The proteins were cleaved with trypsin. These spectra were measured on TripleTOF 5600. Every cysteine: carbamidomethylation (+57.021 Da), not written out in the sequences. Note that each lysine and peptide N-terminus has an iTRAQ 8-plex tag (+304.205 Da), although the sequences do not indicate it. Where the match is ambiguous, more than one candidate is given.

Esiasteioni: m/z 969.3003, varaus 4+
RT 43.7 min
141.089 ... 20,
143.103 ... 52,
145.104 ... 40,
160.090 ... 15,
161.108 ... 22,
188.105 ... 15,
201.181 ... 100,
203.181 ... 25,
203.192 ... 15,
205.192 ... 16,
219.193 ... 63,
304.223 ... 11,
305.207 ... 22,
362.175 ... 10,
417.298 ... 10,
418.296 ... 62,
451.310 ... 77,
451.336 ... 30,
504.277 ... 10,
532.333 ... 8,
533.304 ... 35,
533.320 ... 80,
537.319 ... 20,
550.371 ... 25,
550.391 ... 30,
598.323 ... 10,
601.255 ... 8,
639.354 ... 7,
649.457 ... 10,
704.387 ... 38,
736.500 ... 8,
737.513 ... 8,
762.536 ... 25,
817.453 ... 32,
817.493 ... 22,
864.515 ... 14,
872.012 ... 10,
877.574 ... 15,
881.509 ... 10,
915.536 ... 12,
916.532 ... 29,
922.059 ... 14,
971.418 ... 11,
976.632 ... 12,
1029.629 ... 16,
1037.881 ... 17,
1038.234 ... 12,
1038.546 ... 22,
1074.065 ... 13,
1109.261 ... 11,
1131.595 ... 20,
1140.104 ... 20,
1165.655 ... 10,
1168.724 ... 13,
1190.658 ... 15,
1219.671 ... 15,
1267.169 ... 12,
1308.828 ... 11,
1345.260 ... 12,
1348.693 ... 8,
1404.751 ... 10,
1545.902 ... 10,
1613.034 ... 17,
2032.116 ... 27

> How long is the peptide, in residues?
27 residues long.

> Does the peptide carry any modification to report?
No modifications to list.

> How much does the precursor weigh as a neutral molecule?
3873.172 Da, found by subtracting 1.00728 from the m/z and multiplying the difference by 4.

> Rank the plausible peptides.
IDGNLVIRPYTPVSSDDDKGFVDLVVK
Match confidence: 0.99

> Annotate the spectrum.
533.320 → b2
451.310 → y1
418.296 → b1
704.387 → b4
550.391 → y2
916.532 → b6
2032.116 → b16
762.536 → y4
1131.595 → b18^2
1613.034 → y9
1029.629 → b7
877.574 → y5
864.515 → y10^2
922.059 → y11^2
1074.065 → b17^2
915.536 → b14^2
1038.234 → b23^3
976.632 → y6
649.457 → y3
362.175 → int(PYT)
872.012 → b13^2

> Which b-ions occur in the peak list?
b1, b2, b4, b6, b7, b13, b14, b16, b17, b18 and b23.

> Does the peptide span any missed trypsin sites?
1 altogether: after K19.